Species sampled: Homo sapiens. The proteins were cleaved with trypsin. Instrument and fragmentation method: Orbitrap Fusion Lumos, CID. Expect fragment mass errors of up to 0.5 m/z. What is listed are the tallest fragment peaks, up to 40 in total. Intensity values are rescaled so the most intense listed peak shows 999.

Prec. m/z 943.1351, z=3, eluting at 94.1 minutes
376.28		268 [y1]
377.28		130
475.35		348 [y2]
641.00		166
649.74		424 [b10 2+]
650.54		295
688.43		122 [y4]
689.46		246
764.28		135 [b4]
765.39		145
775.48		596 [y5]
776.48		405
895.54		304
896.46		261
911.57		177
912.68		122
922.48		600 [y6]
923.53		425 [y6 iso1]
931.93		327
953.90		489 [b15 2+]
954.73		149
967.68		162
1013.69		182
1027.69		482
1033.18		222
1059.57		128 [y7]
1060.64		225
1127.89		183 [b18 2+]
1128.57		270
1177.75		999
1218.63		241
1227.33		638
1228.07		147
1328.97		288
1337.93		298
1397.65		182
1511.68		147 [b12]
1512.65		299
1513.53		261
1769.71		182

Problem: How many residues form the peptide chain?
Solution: Residue count: 21.

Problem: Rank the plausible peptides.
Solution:
- [+229.1629]-FC[+57.0215]NIMGSSNGVDQEHFSNVVK[+229.1629] (99%)

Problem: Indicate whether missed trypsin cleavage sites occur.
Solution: The peptide contains none.

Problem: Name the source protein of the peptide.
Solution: Tropomodulin-3 (TMOD3, Q9NYL9), residues 149 to 169.

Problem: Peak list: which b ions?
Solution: b4, b10, b12, b15 and b18.

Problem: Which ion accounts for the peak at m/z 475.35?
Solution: m/z 475.35 is y2: the last 2 residues (VK), charge 1+.